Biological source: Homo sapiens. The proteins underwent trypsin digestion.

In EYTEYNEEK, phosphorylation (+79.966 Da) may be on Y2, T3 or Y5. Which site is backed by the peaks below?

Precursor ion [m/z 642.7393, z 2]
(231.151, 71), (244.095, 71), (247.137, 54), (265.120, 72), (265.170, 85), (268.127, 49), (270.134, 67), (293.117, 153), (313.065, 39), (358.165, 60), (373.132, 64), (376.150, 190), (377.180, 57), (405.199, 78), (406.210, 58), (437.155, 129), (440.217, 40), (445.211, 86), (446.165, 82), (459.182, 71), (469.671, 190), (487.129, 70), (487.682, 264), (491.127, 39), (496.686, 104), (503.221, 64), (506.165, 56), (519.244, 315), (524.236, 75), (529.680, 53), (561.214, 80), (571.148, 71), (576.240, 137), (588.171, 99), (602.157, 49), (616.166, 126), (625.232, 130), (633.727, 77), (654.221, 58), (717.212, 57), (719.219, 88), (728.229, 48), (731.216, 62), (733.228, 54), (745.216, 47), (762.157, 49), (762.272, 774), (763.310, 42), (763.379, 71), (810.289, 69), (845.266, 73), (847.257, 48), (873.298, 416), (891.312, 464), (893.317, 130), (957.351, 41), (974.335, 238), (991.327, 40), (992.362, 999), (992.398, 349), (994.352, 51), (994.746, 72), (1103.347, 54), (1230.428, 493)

The site is Y5: EYTEY[+79.9663]NEEK. The fragment evidence, y6++ at 446.165, y5 at 762.272 and y6 at 891.312, agrees with Y5 but not with T3. y5 at 762.272, y6 at 891.312 and y7 at 992.362 can be explained by Y5 but not by Y2.

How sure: very high
Peak identities:
y3 405.199
y4 519.244
y5 762.272
y6 891.312
y6++ 446.165
y7 992.362
y7++ 496.686
b2 293.117
y5-NH3++ 373.132
y6-H2O 873.298
y6-H2O++ 437.155
y7-H2O++ 487.682
b3-H2O 376.150
b7-H2O 991.327
a2 265.120
precursor-H2O++ 633.727
internal NE 244.095
internal TEY[+79.9663]N 588.171
internal EY[+79.9663]NE 616.166